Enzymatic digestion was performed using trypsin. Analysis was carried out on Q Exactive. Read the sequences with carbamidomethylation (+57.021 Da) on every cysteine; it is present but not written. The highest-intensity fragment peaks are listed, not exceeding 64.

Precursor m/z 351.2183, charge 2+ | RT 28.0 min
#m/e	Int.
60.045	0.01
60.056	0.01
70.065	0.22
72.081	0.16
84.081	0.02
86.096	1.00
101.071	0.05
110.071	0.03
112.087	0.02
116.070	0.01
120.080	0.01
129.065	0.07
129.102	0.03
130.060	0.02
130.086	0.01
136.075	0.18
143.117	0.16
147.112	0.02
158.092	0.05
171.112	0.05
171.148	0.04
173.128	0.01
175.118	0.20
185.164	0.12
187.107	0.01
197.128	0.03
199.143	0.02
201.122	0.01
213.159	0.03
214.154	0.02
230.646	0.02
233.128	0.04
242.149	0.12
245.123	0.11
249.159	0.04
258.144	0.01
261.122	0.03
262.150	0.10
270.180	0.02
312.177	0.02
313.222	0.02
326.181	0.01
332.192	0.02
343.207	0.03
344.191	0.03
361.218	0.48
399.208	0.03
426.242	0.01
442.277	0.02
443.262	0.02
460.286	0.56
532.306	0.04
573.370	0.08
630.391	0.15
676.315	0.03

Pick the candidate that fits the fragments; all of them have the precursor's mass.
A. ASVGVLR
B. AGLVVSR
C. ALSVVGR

B, i.e. AGLVVSR. Per candidate, the matched b and y ions number 3 for A, 9 for B and 2 for C.

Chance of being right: 0.99
Fragment ions:
| m/z | ion |
|---|---|
| 86.10 | imm L/I |
| 460.29 | y4 |
| 361.22 | y3 |
| 175.12 | y1 |
| 72.08 | imm V |
| 143.12 | internal GL-CO |
| 630.39 | y6 |
| 185.16 | internal LV-CO |
| 242.15 | b3 |
| 245.12 | y2-NH3 |
| 262.15 | y2 |
| 573.37 | y5 |
| 129.07 | b2 |
| 171.11 | internal GL |
| 158.09 | y1-NH3 |
| 101.07 | a2 |
| 171.15 | internal VV-CO |
| 344.19 | y3-NH3 |
| 343.21 | y3-H2O |
| 213.16 | internal LV |
| 270.18 | internal GLV |
| 199.14 | internal VV |
| 443.26 | y4-NH3 |
| 112.09 | imm R-NH3 |
| 442.28 | y4-H2O |
| 230.65 | y4 2+ |
| 214.15 | a3 |
| 60.05 | imm S |
| 187.11 | internal VS |